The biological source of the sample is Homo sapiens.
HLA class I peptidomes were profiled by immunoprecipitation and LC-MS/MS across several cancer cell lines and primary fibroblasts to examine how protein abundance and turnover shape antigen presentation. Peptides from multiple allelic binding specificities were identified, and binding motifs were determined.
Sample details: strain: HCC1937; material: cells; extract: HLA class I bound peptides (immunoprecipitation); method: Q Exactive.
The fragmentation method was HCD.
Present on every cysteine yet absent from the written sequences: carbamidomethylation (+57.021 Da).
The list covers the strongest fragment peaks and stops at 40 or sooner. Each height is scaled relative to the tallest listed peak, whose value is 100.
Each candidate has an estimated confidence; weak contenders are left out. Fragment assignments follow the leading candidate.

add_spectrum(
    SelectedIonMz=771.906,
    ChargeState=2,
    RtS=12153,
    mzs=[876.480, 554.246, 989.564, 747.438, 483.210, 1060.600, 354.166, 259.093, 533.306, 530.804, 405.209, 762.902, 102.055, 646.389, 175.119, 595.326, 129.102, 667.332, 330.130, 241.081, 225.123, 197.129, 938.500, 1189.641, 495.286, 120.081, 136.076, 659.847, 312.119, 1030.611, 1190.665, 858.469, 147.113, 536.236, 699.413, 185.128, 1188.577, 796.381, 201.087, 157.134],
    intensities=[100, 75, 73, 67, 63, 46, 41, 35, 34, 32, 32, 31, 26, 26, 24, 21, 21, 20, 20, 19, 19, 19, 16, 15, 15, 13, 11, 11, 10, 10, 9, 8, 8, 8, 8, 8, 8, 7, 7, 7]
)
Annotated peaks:
175.12: y1
405.21: y3
533.31: y4
646.39: y5
747.44: y6
876.48: y7
989.56: y8
495.29: y8^2
1060.60: y9
530.80: y9^2
1189.64: y10
595.33: y10^2
659.85: y11^2
225.12: b2
354.17: b3
483.21: b4
554.25: b5
667.33: b6
796.38: b7
858.47: y7-H2O
536.24: b5-H2O
197.13: a2
762.90: precursor-H2O^2
157.13: int(AL-CO)
185.13: int(AL)
201.09: int(EA)
241.08: int(EE-H2O)
259.09: int(EE)
312.12: int(EEA-H2O)
330.13: int(EEA)
102.06: E immonium
Candidate: (pyro)-QLEEALETLKTER
Assignment confidence: 0.99
Chemical formula: C66H111N17O25; Theoretical neutral mass: 1541.7937 Da; Intensity explained: 90%; Taxon: Homo sapiens; Precursor neutral mass: 1541.797 Da